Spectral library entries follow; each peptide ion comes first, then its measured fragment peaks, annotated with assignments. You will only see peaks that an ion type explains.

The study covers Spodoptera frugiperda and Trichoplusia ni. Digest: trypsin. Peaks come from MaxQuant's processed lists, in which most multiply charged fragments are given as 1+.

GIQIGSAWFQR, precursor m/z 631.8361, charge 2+
120.081: 3 imm. F, 143.118: 13 a2, 159.091: 3 imm. W, 171.113: 12 b2, 175.119: 8 y1, 214.155: 7 int IQ-CO, 242.151: 4 int IQ, 299.170: 25 b3, 303.176: 3 y2, 450.246: 9 y3,
636.332: 8 y4, 707.356: 6 y5, 794.397: 13 y6, 851.417: 100 y7, 964.499: 45 y8, 1074.549: 14 y9-H2O, 1075.522: 3 y9-NH3, 1092.570: 6 y9
Match confidence: almost certain, 99%

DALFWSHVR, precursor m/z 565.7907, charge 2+
120.081: 9 imm. F, 158.092: 2 y1-NH3, 159.076: 9 a2, 159.091: 3 imm. W, 175.120: 12 y1, 187.072: 21 b2, 233.166: 3 int LF-CO, 261.159: 3 int LF, 274.187: 3 y2, 300.156: 26 b3,
334.166: 3 y5-NH3 2+, 342.684: 4 y5 2+, 411.249: 6 y3, 472.758: 7 y7 2+, 498.278: 33 y4, 684.357: 75 y5, 831.423: 100 y6, 944.514: 13 y7, 1130.582: 17 precursor
Match confidence: almost certain, 99%

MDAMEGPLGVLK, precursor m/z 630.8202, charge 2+
129.103: 3 y1-H2O, 130.086: 5 y1-NH3, 147.113: 5 y1, 159.077: 3 int DA-CO, 175.090: 12 int AM-CO, 187.071: 4 int DA, 203.085: 6 int AM, 219.080: 20 a2, 247.075: 78 b2, 260.197: 7 y2,
261.090: 5 int ME, 318.112: 92 b3, 359.265: 4 y3, 416.286: 20 y4, 447.155: 5 int DAME, 626.421: 22 y6, 683.447: 100 y7, 794.480: 6 y8-H2O, 812.489: 93 y8, 943.531: 52 y9,
1014.566: 53 y10
Match confidence: almost certain, 99%

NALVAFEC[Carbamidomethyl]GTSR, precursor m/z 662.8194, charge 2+
158.093: 15 a2, 175.119: 3 y1, 185.164: 4 int LV-CO, 186.088: 20 b2, 213.159: 4 int LV, 271.176: 6 a3, 281.161: 3 b3-H2O, 282.144: 5 b3-NH3, 284.195: 1 int ALV, 299.172: 47 b3,
398.240: 4 b4, 420.220: 3 y4, 580.251: 13 y5, 709.293: 14 y6, 856.363: 38 y7, 909.385: 3 y8-H2O, 927.400: 100 y8, 1009.443: 1 y9-NH3, 1026.470: 73 y9, 1139.551: 19 y10
Match confidence: almost certain, 99%

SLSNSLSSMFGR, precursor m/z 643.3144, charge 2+
120.081: 82 imm. F, 173.129: 89 a2, 175.120: 15 y1, 201.124: 39 b2, 288.151: 11 b3, 510.253: 13 y4, 585.289: 18 b6-NH3, 684.314: 97 y6, 797.396: 28 y7, 884.444: 75 y8,
998.481: 14 y9, 1068.475: 11 y10-NH3, 1085.504: 100 y10
Match confidence: almost certain, 99%